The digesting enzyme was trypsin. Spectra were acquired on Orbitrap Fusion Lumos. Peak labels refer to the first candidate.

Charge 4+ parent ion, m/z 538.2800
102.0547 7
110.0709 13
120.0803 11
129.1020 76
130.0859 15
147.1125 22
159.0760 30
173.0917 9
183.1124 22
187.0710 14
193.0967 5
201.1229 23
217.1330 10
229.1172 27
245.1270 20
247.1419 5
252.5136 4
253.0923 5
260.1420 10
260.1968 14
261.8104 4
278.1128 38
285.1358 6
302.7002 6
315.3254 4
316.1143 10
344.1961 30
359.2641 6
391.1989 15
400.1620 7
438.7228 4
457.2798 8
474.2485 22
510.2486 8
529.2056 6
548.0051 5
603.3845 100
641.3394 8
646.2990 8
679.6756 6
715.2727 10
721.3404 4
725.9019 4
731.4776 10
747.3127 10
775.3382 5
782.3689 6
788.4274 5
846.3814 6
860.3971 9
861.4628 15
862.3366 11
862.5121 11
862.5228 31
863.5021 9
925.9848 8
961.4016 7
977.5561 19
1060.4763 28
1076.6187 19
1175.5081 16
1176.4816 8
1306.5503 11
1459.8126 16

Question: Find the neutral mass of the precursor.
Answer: 2149.091 Da, i.e. (m/z − 1.00728) × 4.

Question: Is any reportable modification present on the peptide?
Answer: No, there is none to report.

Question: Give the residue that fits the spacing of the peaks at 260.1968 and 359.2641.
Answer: Here the gap is 99.0673, a match for valine (V) with its residue mass of 99.0684.

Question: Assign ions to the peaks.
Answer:
mz,ion
147.11,y1+
260.20,y2+
359.26,y3+
603.38,y5+
731.48,y6+
862.52,y7+
977.56,y8+
1076.62,y9+
1459.81,y12+
861.46,y14++
925.98,y15++
641.34,y16+++
679.68,y17+++
229.12,b2+
129.10,y1-H2O+
130.09,y1-NH3+
201.12,a2+
316.11,DAE internal
344.20,PFV internal
400.16,FDH internal
457.28,PFVL internal
529.21,EFDH internal
102.05,immonium E
110.07,immonium H
120.08,immonium F

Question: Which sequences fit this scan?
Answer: LDAEFDHFVVDMKPFVLK
Certainty: 0.99